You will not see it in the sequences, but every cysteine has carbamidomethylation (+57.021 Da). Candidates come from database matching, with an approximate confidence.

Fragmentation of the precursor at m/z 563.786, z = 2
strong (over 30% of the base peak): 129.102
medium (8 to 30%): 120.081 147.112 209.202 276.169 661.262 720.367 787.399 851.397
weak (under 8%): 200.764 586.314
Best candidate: FKMPEM[Oxidation]SIK
Confidence: fairly high, 85%
Modifications: oxidation on M6
Molecular formula: C50H83N11O14S2
Matched intensity: 86%
Cleavages seen: 3 of 8
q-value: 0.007
Ion assignments:
mz,ion
147.112,y1
720.367,y6
851.397,y7
276.169,b2
129.102,y1-H2O
787.399,y7-CH4SO
120.081,immonium F

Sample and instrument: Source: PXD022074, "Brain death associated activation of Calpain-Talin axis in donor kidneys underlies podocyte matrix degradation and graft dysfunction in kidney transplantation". Sample origin: Homo sapiens. Conditions of this sample: run type: fraction series; material: kidney cortex biopsy, pooled; fraction: gel slice 01. The proteins were cleaved with trypsin. The instrument was Q Exactive HF.